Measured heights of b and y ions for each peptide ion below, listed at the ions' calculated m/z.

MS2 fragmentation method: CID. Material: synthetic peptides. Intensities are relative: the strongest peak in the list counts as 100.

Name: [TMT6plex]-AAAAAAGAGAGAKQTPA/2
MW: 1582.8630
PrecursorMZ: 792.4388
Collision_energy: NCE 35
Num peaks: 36
288.155 1 y3+
301.207 3 b1+
372.244 4 b2+
416.214 1 y4+
443.282 9 b3+
500.265 1 y12++
514.319 9 b4+
535.783 1 y13++
544.309 6 y5+
571.302 1 y14++
584.835 3 b13++
585.356 19 b5+
606.820 5 y15++
615.346 3 y6+
642.339 6 y16++
648.865 29 b14++
656.393 22 b6+
672.367 6 y7+
699.389 100 b15++
713.414 4 b7+
743.405 14 y8+
747.915 30 b16++
800.426 2 y9+
841.473 3 b9+
871.463 1 y10+
912.510 13 b10+
928.485 4 y11+
999.522 6 y12+
1040.569 13 b12+
1070.559 3 y13+
1141.596 5 y14+
1168.664 11 b13+
1212.633 3 y15+
1283.670 2 y16+
1296.722 3 b14+
1397.770 12 b15+

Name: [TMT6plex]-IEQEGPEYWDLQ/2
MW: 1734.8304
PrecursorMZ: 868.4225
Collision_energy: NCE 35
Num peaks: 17
343.254 21 b1+
472.297 14 b2+
561.267 7 y4+
600.355 21 b3+
724.330 14 y5+
729.398 64 b4+
786.419 93 b5+
883.472 7 b6+
950.425 14 y7+
1007.447 7 y8+
1012.515 64 b7+
1175.578 100 b8+
1264.548 7 y10+
1361.657 57 b9+
1393.591 7 y11+
1476.684 29 b10+
1589.769 7 b11+

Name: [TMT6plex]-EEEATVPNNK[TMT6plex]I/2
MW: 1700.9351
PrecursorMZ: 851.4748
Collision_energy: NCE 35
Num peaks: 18
359.213 4 b1+
488.255 9 b2+
489.360 4 y2+
603.403 4 y3+
617.298 15 b3+
688.335 14 b4+
717.446 2 y4+
785.927 31 b10++
789.383 26 b5+
814.498 100 y5+
888.451 37 b6+
913.567 10 y6+
1014.615 8 y7+
1085.652 11 y8+
1099.547 1 b8+
1213.590 2 b9+
1214.694 8 y9+
1343.737 4 y10+

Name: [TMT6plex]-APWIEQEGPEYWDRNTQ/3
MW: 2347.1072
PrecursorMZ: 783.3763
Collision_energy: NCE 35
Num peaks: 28
248.124 2 y2+
301.207 4 b1+
362.167 1 y3+
398.260 1 b2+
410.191 1 y6++
518.268 6 y4+
556.244 2 y8++
584.339 8 b3+
604.770 16 y9++
633.295 24 y5+
697.423 34 b4+
761.831 100 y12++
819.374 10 y6+
826.466 18 b5+
882.895 5 y14++
954.525 8 b6+
975.935 2 y15++
982.438 5 y7+
993.981 11 b14++
1024.461 3 y16++
1051.002 22 b15++
1083.567 20 b7+
1101.526 54 b16++
1140.589 14 b8+
1208.533 4 y9+
1265.555 5 y10+
1366.684 2 b10+
1529.747 1 b11+

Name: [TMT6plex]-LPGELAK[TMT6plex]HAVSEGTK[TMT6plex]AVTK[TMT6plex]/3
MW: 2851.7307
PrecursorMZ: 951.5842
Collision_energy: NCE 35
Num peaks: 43
343.254 10 b1+
376.276 21 y1+
477.323 8 y2+
553.371 2 y6++
576.392 6 y3+
581.882 6 y7++
584.379 4 b7++
626.371 4 b4+
646.403 4 y8++
647.429 6 y4+
652.908 8 b8++
688.427 13 b9++
689.919 8 y9++
737.961 25 b10++
739.455 15 b5+
774.972 12 y11++
781.477 8 b11++
810.492 4 b6+
843.501 13 y12++
845.998 15 b12++
874.509 15 b13++
925.033 23 b14++
1004.687 10 y5+
1022.130 10 y13++
1057.649 10 y14++
1103.662 8 b15++
1105.734 2 y6+
1114.191 10 y15++
1139.180 10 b16++
1162.756 10 y7+
1167.750 8 b7+
1178.712 12 y16++
1188.714 8 b17++
1207.223 4 y17++
1255.749 100 y18++
1291.799 4 y8+
1304.809 13 b8+
1375.846 10 b9+
1378.831 8 y9+
1474.915 4 b10+
1477.899 4 y10+
1548.936 4 y11+
1748.011 12 b13+

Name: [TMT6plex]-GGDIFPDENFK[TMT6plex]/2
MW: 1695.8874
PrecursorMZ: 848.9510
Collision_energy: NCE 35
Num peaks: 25
287.192 1 b1+
344.213 2 b2+
376.276 3 y1+
441.232 1 y5++
459.240 21 b3+
489.758 4 y6++
523.344 3 y2+
563.293 2 y7++
572.324 7 b4+
619.835 2 y8++
637.387 4 y3+
677.348 3 y9++
705.859 6 y10++
719.393 15 b5+
766.430 22 y4+
816.445 100 b6+
881.457 1 y5+
931.472 13 b7+
978.509 15 y6+
1060.515 4 b8+
1125.578 6 y7+
1174.558 2 b9+
1238.662 15 y8+
1321.626 3 b10+
1353.689 2 y9+

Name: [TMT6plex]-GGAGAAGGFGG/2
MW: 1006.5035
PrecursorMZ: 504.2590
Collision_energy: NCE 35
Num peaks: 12
280.129 15 y3+
337.151 6 y4+
394.172 21 y5+
415.250 6 b3+
465.209 21 y6+
472.272 6 b4+
543.309 24 b5+
593.268 3 y8+
614.346 35 b6+
671.367 35 b7+
728.389 100 b8+
875.457 9 b9+

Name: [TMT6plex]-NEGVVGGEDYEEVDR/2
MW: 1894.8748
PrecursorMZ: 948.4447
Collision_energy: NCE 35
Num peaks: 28
344.213 11 b1+
389.214 7 y3+
473.256 28 b2+
518.257 15 y4+
530.277 19 b3+
584.741 2 y10++
629.346 44 b4+
647.299 3 y5+
728.414 38 b5+
776.842 2 y14++
785.435 12 b6+
810.363 100 y6+
842.457 7 b7+
925.390 19 y7+
971.500 12 b8+
1054.432 4 y8+
1086.526 80 b9+
1111.454 10 y9+
1168.475 52 y10+
1249.590 10 b10+
1267.544 39 y11+
1366.612 5 y12+
1378.632 19 b11+
1423.634 39 y13+
1507.675 18 b12+
1552.676 10 y14+
1606.743 5 b13+
1721.770 42 b14+

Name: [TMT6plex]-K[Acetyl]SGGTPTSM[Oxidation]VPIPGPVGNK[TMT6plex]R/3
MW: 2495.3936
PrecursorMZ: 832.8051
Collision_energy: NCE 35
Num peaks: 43
351.703 5 b5++
352.224 3 y4++
400.276 12 b1+
401.758 3 y5++
450.285 12 y6++
478.796 2 y7++
487.308 5 b2+
494.269 1 b8++
527.322 73 y8++
532.377 4 y2+
544.329 3 b3+
567.787 3 b9++
583.864 2 y9++
601.351 6 b4+
617.321 3 b10++
632.390 63 y10++
665.847 2 b11++
681.925 10 y11++
702.398 58 b5+
703.441 24 y4+
722.389 1 b12++
755.442 2 y12++
770.916 2 b13++
798.958 2 y13++
799.451 5 b6+
802.510 2 y5+
897.487 11 b16++
899.562 10 y6+
900.499 15 b7+
956.584 7 y7+
977.043 2 y17++
987.531 7 b8+
1005.554 7 y18++
1049.070 23 y19++
1053.637 100 y8+
1134.566 17 b9+
1161.648 6 b19++
1166.721 4 y9+
1233.635 24 b10+
1263.773 58 y10+
1362.842 3 y11+
1443.771 11 b12+
1509.877 1 y12+

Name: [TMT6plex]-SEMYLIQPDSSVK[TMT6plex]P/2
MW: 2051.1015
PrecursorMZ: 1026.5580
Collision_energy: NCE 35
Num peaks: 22
446.245 6 b2+
473.328 7 y2+
572.397 2 y3+
577.285 6 b3+
659.429 2 y4+
740.349 17 b4+
746.461 22 y5+
853.433 31 b5+
861.488 4 y6+
868.461 1 y13++
958.541 43 y7+
966.517 35 b6+
969.026 100 b13++
1086.599 15 y8+
1094.575 39 b7+
1199.683 11 y9+
1306.655 11 b9+
1312.767 7 y10+
1393.687 1 b10+
1475.831 3 y11+
1579.787 2 b12+
1606.871 1 y12+

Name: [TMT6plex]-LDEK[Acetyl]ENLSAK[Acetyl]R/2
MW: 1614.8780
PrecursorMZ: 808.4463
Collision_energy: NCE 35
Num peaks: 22
343.254 23 b1+
345.224 7 y2+
416.262 6 y3+
458.281 100 b2+
503.294 18 y4+
557.303 8 b7++
587.324 28 b3+
600.819 2 b8++
616.378 11 y5+
721.390 1 b10++
730.421 44 y6+
757.429 20 b4+
859.463 20 y7+
886.472 26 b5+
1000.515 17 b6+
1029.569 23 y8+
1113.599 15 b7+
1158.611 36 y9+
1200.631 7 b8+
1271.668 7 b9+
1273.638 23 y10+
1441.774 9 b10+

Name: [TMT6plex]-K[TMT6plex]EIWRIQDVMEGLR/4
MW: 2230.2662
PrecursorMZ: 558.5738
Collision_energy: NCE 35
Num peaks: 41
175.119 8 y1+
288.203 3 y2+
294.218 4 b1++
345.224 19 y3+
358.739 10 b2++
391.250 3 b5+++
406.220 1 y10+++
410.205 2 y7++
415.281 11 b3++
428.945 3 b6+++
468.247 12 y11+++
471.631 4 b7+++
474.267 8 y4+
505.942 4 y12+++
508.321 8 b4++
509.973 100 b8+++
530.776 21 y9++
542.996 29 b9+++
548.956 9 y13+++
587.428 23 b1+
605.308 16 y5+
608.827 3 y10++
629.690 47 b11+++
642.913 9 b6++
648.697 17 b12+++
686.392 25 b13+++
701.867 10 y11++
704.376 24 y6+
706.943 2 b7++
716.471 6 b2+
758.409 14 y12++
764.456 11 b8++
813.990 9 b9++
819.403 6 y7+
822.930 5 y13++
829.555 2 b3+
879.510 7 b10++
944.032 4 b11++
947.461 2 y8+
972.542 21 b12++
1060.546 2 y9+